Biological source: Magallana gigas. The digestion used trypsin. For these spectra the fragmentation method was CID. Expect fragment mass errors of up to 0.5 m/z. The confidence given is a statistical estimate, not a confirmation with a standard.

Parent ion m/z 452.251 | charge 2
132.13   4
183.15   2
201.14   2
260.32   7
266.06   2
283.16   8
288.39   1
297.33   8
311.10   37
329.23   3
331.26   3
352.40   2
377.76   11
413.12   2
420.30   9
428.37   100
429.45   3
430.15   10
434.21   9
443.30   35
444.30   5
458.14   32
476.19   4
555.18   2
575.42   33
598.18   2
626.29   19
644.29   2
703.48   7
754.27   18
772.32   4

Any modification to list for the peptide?
No, none to report.

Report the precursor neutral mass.
Take the m/z, subtract 1.00728, multiply what remains by 2, and you get 902.487 Da.

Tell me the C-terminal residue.
Leucine or isoleucine, i.e. L/I.

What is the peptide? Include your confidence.
EAGAFPAKI
Certainty: 99%
Runners-up: nothing close

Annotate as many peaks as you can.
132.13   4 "y1"
183.15   2 "b2-H2O"
201.14   2 "b2"
260.32   7 "y2"
266.06   2 "unknown"
283.16   8 "unknown"
288.39   1 "unknown"
297.33   8 "unknown"
311.10   37 "b4-H2O"
329.23   3 "b4"
331.26   3 "y3"
352.40   2 "unknown"
377.76   11 "b8-H2O++"
413.12   2 "unknown"
420.30   9 "unknown"
428.37   100 "y4"
429.45   3 "y4 13C"
430.15   10 "unknown"
434.21   9 "unknown"
443.30   35 "precursor-H2O++"
444.30   5 "unknown"
458.14   32 "unknown"
476.19   4 "b5"
555.18   2 "b6-H2O"
575.42   33 "y5"
598.18   2 "unknown"
626.29   19 "b7-H2O"
644.29   2 "b7"
703.48   7 "y7"
754.27   18 "unknown"
772.32   4 "b8"

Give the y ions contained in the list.
y1, y2, y3, y4, y5 and y7.

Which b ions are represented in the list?
b2, b4, b5, b7 and b8.

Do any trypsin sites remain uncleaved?
1, namely after K8.